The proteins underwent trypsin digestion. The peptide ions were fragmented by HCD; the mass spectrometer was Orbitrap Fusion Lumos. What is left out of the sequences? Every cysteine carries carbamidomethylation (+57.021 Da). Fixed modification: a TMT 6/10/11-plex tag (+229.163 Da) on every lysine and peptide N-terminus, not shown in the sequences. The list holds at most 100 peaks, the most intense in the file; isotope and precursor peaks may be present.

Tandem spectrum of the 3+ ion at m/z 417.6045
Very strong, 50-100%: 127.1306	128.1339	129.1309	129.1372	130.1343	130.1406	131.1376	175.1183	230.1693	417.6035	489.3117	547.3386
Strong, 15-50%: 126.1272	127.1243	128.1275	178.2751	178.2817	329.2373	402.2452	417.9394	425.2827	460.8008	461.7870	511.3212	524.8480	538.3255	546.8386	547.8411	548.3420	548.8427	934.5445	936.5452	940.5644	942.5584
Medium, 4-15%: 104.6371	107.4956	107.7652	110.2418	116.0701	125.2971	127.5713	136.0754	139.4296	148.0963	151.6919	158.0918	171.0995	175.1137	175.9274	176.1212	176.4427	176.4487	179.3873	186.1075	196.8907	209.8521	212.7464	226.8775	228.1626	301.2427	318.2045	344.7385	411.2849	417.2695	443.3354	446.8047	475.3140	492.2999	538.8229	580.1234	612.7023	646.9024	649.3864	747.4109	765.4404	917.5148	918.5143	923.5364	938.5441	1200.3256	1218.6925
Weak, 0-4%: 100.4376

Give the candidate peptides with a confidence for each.
VYKAGVR 98%

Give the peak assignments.
126.13 [reporter ion], 127.12 [reporter ion], 127.13 [reporter ion], 128.13 [reporter ion], 128.13 [reporter ion], 129.13 [reporter ion], 129.14 [reporter ion], 130.13 [reporter ion], 130.14 [reporter ion], 131.14 [reporter ion], 136.08 [imm Y], 158.09 [y1-NH3], 175.12 [y1], 176.12 [y1 isotope], 230.17 [whole tag], 301.24 [a1], 329.24 [b1], 402.25 [y4], 417.60 [p+++], 417.94 [p+++ isotope], 425.28 [b3++], 460.80 [b4++], 461.79 [y6++], 489.31 [b5++], 492.30 [b2], 649.39 [internal-YKAG]

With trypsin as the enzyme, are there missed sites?
The number of missed sites is 1: after K3.

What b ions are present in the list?
b1, b2, b3, b4 and b5.

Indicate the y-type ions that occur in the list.
y1, y4 and y6.